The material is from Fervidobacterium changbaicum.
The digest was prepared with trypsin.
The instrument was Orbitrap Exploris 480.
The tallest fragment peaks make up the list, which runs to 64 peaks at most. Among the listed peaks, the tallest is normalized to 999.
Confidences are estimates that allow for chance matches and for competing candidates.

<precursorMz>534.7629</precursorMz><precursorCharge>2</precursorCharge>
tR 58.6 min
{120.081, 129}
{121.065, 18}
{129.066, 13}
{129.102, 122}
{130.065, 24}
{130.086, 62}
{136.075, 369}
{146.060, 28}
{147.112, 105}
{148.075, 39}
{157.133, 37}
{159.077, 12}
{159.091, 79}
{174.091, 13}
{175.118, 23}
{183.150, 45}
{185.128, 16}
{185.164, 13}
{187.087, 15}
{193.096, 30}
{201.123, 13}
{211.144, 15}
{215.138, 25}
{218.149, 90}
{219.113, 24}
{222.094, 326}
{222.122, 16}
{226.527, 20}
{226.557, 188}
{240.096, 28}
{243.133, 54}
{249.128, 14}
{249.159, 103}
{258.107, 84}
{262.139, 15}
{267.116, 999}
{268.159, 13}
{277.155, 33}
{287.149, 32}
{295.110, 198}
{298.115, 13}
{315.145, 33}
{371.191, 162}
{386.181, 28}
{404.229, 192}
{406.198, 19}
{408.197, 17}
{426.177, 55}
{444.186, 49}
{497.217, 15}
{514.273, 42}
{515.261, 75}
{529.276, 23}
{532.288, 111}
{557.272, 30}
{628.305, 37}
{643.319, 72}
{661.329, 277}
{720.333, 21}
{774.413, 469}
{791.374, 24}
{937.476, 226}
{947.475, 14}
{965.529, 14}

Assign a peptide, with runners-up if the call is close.
MYIEQWAK 99%

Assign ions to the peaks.
129.102 y_1-H2O; 130.086 y_1-NH3; 136.075 imm(Y); 147.112 y_1; 159.091 imm(W); 201.123 y_2-NH3; 215.138 internal-IE-CO; 218.149 y_2; 240.096 internal-EQ-H2O; 243.133 internal-IE; 249.159 internal-YI-CO; 258.107 internal-EQ; 267.116 a_2; 277.155 internal-YI; 287.149 internal-QW-CO; 295.110 b_2; 315.145 internal-QW; 371.191 internal-IEQ; 386.181 internal-QWA; 404.229 y_3; 406.198 internal-YIE; 408.197 b_3; 426.177 internal-EQW-H2O; 444.186 internal-EQW; 514.273 y_4-H2O; 515.261 y_4-NH3; 532.288 y_4; 557.272 internal-IEQW; 643.319 y_5-H2O; 661.329 y_5; 774.413 y_6; 937.476 y_7

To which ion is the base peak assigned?
Identity of m/z 267.116: a_2 - the first 2 residues (MY), charge 1+, minus CO.

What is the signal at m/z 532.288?
The peak at m/z 532.288 is y_4: the last 4 residues (QWAK), charge 1+.

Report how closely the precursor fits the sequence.
Theoretical m/z 534.7628; mass error +0.2 ppm.

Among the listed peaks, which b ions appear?
b2 and b3.